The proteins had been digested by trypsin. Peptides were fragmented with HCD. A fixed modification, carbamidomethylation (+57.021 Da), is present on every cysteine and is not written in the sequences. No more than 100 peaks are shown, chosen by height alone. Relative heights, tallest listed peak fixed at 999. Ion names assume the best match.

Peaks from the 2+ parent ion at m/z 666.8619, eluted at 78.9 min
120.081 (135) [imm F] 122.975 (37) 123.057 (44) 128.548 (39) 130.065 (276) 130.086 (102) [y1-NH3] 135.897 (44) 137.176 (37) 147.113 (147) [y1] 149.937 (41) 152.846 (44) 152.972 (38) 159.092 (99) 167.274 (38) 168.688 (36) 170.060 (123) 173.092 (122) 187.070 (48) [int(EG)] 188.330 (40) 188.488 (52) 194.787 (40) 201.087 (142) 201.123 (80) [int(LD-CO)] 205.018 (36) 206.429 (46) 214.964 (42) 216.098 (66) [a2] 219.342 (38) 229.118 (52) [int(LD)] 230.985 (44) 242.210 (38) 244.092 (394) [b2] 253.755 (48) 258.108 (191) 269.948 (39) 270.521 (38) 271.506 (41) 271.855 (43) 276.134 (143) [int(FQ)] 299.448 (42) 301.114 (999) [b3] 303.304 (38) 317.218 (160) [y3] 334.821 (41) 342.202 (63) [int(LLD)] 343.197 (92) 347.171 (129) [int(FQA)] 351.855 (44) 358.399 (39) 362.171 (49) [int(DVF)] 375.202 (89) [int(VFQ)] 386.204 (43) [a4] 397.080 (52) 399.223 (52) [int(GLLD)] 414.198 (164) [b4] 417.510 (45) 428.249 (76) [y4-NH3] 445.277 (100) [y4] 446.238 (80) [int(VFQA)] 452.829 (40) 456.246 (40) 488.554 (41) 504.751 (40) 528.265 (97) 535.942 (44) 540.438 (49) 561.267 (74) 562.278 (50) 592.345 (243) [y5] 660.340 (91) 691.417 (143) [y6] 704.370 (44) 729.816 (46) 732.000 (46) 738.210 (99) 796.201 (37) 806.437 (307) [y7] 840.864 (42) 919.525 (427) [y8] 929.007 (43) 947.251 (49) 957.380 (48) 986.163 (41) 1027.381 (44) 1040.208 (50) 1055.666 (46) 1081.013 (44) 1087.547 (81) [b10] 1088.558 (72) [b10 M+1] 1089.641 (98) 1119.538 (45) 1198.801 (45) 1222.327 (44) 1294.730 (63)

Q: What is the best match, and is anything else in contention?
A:
#1 [+43.0058]-AEGLLDVFQAVK, probability 0.99

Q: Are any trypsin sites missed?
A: There are none.

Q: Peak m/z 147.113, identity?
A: That peak, m/z 147.113, is y1: the last residue (K), charge 1+.

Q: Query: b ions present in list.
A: b2, b3, b4 and b10.

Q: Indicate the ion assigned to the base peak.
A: m/z 301.114 = b3; the first 3 residues (AEG), charge 1+.